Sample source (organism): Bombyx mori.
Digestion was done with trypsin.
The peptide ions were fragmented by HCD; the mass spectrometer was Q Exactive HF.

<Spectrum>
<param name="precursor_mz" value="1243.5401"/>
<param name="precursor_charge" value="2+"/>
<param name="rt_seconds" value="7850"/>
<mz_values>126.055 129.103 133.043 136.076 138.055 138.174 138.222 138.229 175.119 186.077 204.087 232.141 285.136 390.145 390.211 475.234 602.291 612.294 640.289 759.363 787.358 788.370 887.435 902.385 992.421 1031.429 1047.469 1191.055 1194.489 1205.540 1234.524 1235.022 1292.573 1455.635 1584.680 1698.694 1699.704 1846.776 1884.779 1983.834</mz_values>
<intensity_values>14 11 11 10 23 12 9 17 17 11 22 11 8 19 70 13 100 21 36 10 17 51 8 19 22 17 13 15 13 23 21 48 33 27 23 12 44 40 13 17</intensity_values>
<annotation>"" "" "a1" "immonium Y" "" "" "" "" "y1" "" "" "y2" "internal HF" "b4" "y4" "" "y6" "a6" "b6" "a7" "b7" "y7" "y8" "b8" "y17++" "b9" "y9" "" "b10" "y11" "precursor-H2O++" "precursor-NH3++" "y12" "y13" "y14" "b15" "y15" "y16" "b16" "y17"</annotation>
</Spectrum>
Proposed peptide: C[Carbamidomethyl]TAGLHFDEYSGTC[Carbamidomethyl]VWPDSAGR - firm, 99%
Modifications: carbamidomethylation on C1 and carbamidomethylation on C14
Calculated monoisotopic mass: 2485.0427 Da
Precursor mass error: +9.2 ppm
Explained intensity: 84%
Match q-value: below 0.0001
Species: Bombyx mori
Measured neutral mass: 2485.066 Da
Order taken from the database: C1-G4, G12-T13, P17-D18, S19-A20